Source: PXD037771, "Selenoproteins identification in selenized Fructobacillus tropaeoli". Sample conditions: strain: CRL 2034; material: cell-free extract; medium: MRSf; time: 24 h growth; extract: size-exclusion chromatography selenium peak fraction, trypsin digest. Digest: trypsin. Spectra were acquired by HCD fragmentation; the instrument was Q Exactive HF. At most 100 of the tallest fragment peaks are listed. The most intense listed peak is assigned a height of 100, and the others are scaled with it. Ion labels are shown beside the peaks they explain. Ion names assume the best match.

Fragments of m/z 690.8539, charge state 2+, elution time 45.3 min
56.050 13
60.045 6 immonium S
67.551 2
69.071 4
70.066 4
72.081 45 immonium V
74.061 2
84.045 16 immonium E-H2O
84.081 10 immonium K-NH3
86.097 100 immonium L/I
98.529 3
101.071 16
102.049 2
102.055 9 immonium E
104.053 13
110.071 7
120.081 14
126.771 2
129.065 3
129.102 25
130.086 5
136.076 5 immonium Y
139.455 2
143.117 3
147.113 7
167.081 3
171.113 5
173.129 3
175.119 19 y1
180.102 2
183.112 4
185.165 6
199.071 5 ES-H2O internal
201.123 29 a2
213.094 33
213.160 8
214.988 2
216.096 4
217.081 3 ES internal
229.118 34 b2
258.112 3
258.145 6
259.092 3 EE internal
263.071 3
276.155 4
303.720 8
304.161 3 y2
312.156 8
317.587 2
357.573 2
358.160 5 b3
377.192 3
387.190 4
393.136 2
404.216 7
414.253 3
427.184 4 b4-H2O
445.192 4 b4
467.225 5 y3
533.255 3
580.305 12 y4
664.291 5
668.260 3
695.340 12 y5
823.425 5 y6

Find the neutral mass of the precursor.
Result 1379.693 Da; calc: (m/z − 1.00728) × 2.

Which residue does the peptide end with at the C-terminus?
R = arginine.

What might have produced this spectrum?
VEESLKDIYER
Confidence: almost certain

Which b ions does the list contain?
b2, b3 and b4.

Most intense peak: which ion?
That's immonium L/I at m/z 86.097, in other words the immonium ion of leucine or isoleucine.

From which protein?
DNA-directed RNA polymerase subunit beta (rpoB, A0A3F3HHE0), residues 235 to 245.